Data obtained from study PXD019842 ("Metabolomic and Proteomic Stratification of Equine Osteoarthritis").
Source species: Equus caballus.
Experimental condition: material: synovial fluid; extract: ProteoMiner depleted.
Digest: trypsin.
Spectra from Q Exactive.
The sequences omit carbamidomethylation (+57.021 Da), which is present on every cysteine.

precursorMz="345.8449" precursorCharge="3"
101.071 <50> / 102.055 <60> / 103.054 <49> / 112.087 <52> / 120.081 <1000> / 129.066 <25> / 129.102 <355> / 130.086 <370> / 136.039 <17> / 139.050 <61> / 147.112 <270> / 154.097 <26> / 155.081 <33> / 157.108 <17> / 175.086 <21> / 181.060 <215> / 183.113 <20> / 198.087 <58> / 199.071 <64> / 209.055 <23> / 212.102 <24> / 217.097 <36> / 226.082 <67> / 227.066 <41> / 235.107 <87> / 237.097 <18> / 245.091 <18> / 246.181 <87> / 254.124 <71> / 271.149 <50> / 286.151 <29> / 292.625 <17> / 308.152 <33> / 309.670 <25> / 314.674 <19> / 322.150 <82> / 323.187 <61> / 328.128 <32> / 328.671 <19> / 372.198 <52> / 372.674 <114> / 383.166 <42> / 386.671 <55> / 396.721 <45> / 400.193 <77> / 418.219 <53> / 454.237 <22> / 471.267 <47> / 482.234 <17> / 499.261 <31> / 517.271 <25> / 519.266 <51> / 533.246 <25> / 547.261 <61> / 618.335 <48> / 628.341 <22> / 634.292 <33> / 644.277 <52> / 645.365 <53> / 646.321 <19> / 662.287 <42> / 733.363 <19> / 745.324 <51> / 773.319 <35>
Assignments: 147.112 (y1 +K) | 246.181 (y2 +V) | 645.365 (y5 +NRE) | 323.187 (y5(2+)) | 396.721 (y6(2+) +F) | 454.237 (y7(2+) +D) | 129.102 (y1-H2O) | 130.086 (y1-NH3) | 628.341 (y5-NH3) | 314.674 (y5-NH3(2+)) | 226.082 (b2-H2O) | 227.066 (b2-NH3) | 644.277 (b5-NH3) | 322.150 (b5-H2O(2+)) | 773.319 (b6-NH3) | 386.671 (b6-H2O(2+)) | 101.071 (a1) | 271.149 (int(NR)) | 286.151 (int(RE)) | 400.193 (int(NRE)) | 418.219 (int(FNR)) | 499.261 (int(NREV)) | 533.246 (int(DFNR)) | 547.261 (int(FNRE)) | 102.055 (imm(E)) | 112.087 (imm(R-NH3)) | 120.081 (imm(F))
Peptide call: QDFNREVK
Assignment confidence: secure, 99%
Other contenders: none
Monoisotopic mass: 1034.5145 Da
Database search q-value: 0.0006
Neutral mass: 1034.513 Da
Termini: one end was not made by the enzyme
Order taken from the database: N4-E6